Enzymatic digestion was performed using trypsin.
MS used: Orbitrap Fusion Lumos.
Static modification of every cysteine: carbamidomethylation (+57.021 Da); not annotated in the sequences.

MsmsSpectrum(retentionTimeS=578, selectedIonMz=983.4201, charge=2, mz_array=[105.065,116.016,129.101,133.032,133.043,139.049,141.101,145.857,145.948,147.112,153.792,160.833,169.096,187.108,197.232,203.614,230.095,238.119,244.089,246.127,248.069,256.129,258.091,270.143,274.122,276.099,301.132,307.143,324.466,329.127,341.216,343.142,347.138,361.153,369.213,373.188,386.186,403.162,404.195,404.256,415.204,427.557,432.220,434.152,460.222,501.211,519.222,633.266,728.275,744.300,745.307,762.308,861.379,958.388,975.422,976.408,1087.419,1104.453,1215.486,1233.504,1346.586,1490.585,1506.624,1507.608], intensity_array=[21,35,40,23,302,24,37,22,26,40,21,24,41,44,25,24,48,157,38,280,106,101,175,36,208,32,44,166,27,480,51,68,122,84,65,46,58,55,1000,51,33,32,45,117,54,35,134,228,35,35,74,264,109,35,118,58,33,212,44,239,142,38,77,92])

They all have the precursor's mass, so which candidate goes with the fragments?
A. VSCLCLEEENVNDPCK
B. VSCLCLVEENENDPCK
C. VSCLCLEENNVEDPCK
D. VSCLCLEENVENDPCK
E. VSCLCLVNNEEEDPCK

VSCLCLEENVENDPCK (D).

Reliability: confident
Fragment annotation: 129.101 -> y1-H2O+; 133.043 -> imm C(cam); 147.112 -> y1+; 169.096 -> b2-H2O+; 187.108 -> b2+; 230.095 -> PC-CO internal; 246.127 -> CL-CO internal; 248.069 -> SC internal; 258.091 -> PC internal; 274.122 -> CL internal; 307.143 -> y2+; 329.127 -> b3-H2O+; 343.142 -> SCL-H2O internal; 347.138 -> b3+; 361.153 -> SCL internal; 386.186 -> y3-H2O+; 403.162 -> CLE internal; 404.195 -> y3+; 434.152 -> CLC internal; 460.222 -> b4+; 501.211 -> y4-H2O+; 519.222 -> y4+; 633.266 -> y5+; 744.300 -> y6-H2O+; 762.308 -> y6+; 861.379 -> y7+; 958.388 -> y8-NH3+; 975.422 -> y8+; 1104.453 -> y9+; 1215.486 -> y10-H2O+; 1233.504 -> y10+; 1346.586 -> y11+; 1506.624 -> y12+